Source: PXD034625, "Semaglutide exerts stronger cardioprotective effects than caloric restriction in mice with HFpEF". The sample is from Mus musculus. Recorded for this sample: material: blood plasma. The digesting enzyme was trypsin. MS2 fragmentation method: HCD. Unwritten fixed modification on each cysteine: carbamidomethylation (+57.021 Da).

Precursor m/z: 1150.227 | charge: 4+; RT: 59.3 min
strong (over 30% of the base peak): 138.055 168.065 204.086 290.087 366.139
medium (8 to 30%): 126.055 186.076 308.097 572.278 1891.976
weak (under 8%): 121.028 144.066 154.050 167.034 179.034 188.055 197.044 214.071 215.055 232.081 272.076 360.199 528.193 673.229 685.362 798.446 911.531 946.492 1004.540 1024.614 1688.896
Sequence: YTGN(+2908.98)ASALLILPDQGR, probability 90%
Mods: an N-glycan of composition HexNAc5Hex6NeuGc3 on N4; Calculated mass: 4596.8741 Da; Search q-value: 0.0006; Taxon: Mus musculus; Precursor neutral mass: 4596.879 Da
Explained peaks: 204.086: HexNAc, 366.139: HexHexNAc, 138.055: HexNAc fragment, 168.065: HexNAc-2H2O, 290.087: NeuGc-H2O, 186.076: HexNAc-H2O, 308.097: NeuGc, 572.278: y5, 1891.976: Y1, 685.362: y6, 528.193: Hex2HexNAc, 144.066: HexNAc fragment, 798.446: y7, 911.531: y8, 360.199: y3, 946.492: Y1^2, 1024.614: y9, 1004.540: b10, 1688.896: Y0